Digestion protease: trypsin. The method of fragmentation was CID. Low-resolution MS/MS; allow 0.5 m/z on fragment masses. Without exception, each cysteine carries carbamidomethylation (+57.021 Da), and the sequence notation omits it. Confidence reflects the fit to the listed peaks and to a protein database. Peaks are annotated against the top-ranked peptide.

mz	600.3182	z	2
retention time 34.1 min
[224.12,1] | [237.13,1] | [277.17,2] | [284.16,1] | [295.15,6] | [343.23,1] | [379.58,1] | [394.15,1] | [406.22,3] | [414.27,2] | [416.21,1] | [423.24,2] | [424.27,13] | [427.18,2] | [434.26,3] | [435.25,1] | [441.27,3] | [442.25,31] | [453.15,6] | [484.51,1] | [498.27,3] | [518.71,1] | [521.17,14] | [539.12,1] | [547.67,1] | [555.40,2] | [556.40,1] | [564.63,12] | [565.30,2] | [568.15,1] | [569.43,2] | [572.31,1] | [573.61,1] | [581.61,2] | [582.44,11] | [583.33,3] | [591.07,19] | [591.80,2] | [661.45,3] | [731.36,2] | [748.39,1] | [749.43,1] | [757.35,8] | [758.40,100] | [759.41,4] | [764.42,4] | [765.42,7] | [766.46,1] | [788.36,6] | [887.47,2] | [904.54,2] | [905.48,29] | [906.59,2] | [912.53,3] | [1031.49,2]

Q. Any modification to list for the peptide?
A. Yes, report a heavy SILAC label on K3 and a heavy SILAC label on R11.

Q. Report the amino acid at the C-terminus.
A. It is arginine (R).

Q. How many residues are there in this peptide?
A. Peptide length = 11 residues.

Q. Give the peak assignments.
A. y(5) at 498.27 | y(6) +Y at 661.45 | y(7) +P at 758.40 | y(8) +F at 905.48 | y(8)²⁺ at 453.15 | y(10)²⁺ +SK[Label:13C(6)15N(2)] at 564.63 | b(3) +ASK[Label:13C(6)15N(2)] at 295.15 | b(4) +F at 442.25 | b(3)-H2O at 277.17 | b(4)-H2O at 424.27 | y(9)²⁺ or b(5)-H2O at 521.17 | parent-H2O²⁺ at 591.07 | y(7) iso1 at 759.41 | y(8) iso1 at 906.59

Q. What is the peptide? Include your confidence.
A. ASK[Label:13C(6)15N(2)]FPYAANGR[Label:13C(6)15N(4)]
Chance of being right: 99%

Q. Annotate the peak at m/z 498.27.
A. Peak m/z 498.27 -> y(5): the last 5 residues (AANGR), charge 1+.

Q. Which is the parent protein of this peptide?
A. Dihydrolipoyl dehydrogenase (pdhD, P0A0E8), residues 377 to 387; it is shared, with other genes numbering 3.